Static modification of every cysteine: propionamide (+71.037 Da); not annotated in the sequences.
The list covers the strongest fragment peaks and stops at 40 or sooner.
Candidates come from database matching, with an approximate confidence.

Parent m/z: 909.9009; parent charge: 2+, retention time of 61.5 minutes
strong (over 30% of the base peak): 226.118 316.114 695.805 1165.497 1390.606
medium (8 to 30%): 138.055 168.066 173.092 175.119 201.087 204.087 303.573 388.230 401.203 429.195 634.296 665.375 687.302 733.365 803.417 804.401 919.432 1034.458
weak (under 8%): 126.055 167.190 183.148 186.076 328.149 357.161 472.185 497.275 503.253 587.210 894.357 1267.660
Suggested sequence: AEDLPQMDDAVMDNVR
Estimated confidence: 99%
Next best: none found
Elemental formula: C73H119N21O29S2; Calculated mass: 1817.7924 Da; Precursor error: -2.8 ppm; Share of listed intensity explained: 79%; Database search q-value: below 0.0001; Neutral mass: 1817.787 Da; Residues whose order the peaks leave open: A1-E2, P5-Q6, N14-V15
Annotated peaks: b3 = 316.114 | y12 = 1390.606 | y12++ = 695.805 | internal PQ = 226.118 | y10 = 1165.497 | y7 = 804.401 | y5 = 634.296 | b2 = 201.087 | y9 = 1034.458 | a4 = 401.203 | y8 = 919.432 | y1 = 175.119 | y3 = 388.230 | y6 = 733.365 | y12-NH3++ = 687.302 | b4 = 429.195 | a2 = 173.092 | internal PQMDD = 587.210 | y4 = 503.253 | internal PQM = 357.161 | internal PQMD = 472.185

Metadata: Sample origin: Bos taurus. Conditions of this sample: strain: German Holstein; material: kidney cortex and medulla; medium: total mixed ration, 15% crude protein. Digest: trypsin. Instrument for these spectra: Q Exactive HF.